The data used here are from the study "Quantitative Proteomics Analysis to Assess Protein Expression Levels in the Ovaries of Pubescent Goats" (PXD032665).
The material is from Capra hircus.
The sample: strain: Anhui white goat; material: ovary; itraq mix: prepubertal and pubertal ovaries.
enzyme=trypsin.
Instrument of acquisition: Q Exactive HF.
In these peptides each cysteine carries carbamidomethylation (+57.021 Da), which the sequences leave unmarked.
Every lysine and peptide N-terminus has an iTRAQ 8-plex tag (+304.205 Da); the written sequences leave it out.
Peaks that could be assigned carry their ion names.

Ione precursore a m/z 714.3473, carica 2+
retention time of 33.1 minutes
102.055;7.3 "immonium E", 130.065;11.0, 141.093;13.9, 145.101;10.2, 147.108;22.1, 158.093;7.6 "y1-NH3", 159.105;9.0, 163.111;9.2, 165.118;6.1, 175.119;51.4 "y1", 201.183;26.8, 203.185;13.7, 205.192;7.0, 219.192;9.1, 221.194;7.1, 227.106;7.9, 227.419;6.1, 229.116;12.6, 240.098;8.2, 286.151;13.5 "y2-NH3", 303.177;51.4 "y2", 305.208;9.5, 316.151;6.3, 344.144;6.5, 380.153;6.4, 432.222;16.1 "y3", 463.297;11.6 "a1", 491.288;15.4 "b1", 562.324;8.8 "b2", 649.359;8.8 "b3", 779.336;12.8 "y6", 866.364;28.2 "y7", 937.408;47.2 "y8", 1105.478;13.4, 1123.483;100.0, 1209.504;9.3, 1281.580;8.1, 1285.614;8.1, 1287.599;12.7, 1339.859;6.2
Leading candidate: WASMSEEQR
Posterior probability: 99%
Modified residues: only the fixed ones; Precursor mass error: -1.2 ppm; Backbone bonds with an ion: 6 of 8; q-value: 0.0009